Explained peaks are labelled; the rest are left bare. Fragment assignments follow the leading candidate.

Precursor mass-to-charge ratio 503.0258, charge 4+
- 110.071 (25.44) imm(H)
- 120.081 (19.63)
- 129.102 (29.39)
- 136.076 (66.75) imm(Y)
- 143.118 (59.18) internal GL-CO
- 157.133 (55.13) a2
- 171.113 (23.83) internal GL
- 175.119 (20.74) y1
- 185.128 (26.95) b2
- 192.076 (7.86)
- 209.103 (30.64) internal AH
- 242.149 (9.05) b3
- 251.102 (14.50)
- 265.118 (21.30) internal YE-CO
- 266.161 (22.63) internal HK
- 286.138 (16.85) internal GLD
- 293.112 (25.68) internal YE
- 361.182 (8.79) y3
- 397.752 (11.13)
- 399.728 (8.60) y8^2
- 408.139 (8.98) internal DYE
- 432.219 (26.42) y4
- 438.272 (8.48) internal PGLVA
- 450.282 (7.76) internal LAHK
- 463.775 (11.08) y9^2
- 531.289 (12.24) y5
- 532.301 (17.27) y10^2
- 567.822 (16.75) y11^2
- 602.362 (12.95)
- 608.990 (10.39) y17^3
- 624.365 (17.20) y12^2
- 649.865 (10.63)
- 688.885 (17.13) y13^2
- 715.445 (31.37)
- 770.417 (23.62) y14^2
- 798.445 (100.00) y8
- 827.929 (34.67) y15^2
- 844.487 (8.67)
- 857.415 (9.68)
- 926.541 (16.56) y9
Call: LAGLDYELAHKPGLVAGER, very high, 99%
Elemental formula: C90H145N25O27; Calculated mass: 2008.0742 Da; Bonds covered: 14 of 18; Neutral mass: 2008.074 Da

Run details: Sample source (organism): Homo sapiens. Sample details: strain: LN308 glioblastoma cell line; material: conditioned medium (secretome); medium: serum-free DMEM; extract: ethanol-precipitated proteins, tryptic digest. The protease here was trypsin. Fragment spectra were generated by HCD and measured on Q Exactive.